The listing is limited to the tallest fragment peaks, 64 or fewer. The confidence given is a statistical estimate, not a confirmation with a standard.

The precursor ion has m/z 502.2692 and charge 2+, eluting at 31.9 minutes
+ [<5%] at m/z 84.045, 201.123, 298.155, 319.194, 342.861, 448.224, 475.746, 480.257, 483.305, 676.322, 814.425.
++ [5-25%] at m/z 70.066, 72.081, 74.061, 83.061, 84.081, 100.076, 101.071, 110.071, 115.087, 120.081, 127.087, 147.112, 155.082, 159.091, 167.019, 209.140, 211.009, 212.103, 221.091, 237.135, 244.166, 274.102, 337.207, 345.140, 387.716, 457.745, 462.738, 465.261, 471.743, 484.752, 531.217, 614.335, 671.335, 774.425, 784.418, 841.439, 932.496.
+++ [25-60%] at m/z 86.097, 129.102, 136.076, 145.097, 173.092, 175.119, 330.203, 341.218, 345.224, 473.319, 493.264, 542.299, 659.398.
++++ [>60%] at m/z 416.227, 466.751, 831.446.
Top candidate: ATGDWKGLR, probability 99%
Mods: none; Formula: C44H70N14O13; Theoretical neutral mass: 1002.5247 Da; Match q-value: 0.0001; Species: Homo sapiens; Order not fixed by the main ion series: G7-L8
Annotated peaks:
| m/z | ion |
|---|---|
| 466.751 | y8++ |
| 831.446 | y7 |
| 416.227 | y7++ |
| 659.398 | y5 |
| 145.097 | a2 |
| 345.224 | y3 |
| 86.097 | imm L/I |
| 173.092 | b2 |
| 493.264 | precursor-H2O++ |
| 473.319 | y4 |
| 330.203 | y5++ |
| 175.119 | y1 |
| 774.425 | y6 |
| 159.091 | imm W |
| 345.140 | b4 |
| 84.081 | imm K-NH3 |
| 212.103 | b3-H2O |
| 457.745 | y8-H2O++ |
| 387.716 | y6++ |
| 155.082 | b2-H2O |
| 932.496 | y8 |
| 274.102 | int TGD |
| 74.061 | imm T |
| 531.217 | b5 |
| 814.425 | y7-NH3 |

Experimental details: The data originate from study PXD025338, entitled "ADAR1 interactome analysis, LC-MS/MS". In terms of species, the sample is from Homo sapiens. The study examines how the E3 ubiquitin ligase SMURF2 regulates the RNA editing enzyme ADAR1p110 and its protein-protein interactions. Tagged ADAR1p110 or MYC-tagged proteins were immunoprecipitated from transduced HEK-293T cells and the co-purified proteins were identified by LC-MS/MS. Sample details: strain: HEK-293T; material: cells. The digestion used trypsin. Run on Q Exactive, fragmented with HCD.